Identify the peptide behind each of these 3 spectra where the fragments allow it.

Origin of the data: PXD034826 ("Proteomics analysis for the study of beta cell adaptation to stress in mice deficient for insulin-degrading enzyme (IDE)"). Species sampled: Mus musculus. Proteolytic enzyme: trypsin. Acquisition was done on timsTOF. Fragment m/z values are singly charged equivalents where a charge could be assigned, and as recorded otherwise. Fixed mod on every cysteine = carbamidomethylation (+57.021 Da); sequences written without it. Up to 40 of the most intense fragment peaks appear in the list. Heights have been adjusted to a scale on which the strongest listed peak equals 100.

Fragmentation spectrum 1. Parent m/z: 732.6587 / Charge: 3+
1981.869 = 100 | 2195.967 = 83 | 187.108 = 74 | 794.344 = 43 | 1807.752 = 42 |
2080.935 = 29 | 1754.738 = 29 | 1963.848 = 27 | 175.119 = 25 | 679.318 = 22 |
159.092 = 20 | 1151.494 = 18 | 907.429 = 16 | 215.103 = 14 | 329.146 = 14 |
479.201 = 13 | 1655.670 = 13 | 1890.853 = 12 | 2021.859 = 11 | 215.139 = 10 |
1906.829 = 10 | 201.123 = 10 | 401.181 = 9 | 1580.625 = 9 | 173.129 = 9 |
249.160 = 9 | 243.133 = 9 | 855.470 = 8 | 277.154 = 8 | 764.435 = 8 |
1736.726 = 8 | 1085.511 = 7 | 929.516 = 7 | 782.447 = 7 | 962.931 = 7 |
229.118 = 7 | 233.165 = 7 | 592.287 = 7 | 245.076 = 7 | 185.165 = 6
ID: DVGGIVLANACGPCIGQWDR plus a calcium ion in place of two protons (+37.947 Da), site not determined - 0.30
Assignments: 175.119 is y_1; 1655.670 is y_14; 1754.738 is y_15; 962.931 is y_17^2; 1981.869 is y_18; 2080.935 is y_19; 215.103 is b_2; 329.146 is b_4; 2021.859 is b_19; 1736.726 is y_15-H2O; 1906.829 is y_17-H2O; 1963.848 is y_18-H2O; 187.108 is a_2; 2195.967 is precursor; 159.092 is imm(W)

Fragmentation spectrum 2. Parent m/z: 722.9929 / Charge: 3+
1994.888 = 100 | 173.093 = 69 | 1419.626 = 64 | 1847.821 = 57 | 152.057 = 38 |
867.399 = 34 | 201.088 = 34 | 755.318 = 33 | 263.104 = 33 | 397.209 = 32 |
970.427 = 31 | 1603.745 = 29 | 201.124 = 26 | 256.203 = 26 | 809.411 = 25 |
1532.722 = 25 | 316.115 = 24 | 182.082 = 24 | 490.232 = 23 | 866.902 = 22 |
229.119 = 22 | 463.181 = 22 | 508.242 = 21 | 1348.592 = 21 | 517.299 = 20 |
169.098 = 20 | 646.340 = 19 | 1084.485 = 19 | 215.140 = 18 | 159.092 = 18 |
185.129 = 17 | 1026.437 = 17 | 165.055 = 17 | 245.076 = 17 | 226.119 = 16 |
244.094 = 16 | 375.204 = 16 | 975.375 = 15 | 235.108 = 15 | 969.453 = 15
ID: unknown

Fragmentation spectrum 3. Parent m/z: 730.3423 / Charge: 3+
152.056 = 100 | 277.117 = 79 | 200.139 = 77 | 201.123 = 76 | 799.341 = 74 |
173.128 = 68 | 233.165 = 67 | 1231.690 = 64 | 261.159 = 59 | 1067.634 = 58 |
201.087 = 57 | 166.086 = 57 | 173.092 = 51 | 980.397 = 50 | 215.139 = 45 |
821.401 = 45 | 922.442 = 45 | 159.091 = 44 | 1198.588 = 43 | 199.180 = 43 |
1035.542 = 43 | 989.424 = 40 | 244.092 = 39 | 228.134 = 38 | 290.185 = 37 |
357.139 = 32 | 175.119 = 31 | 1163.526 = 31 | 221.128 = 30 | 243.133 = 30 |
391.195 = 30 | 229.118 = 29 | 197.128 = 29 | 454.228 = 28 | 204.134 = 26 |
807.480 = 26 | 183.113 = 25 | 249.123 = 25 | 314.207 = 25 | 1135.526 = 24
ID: unknown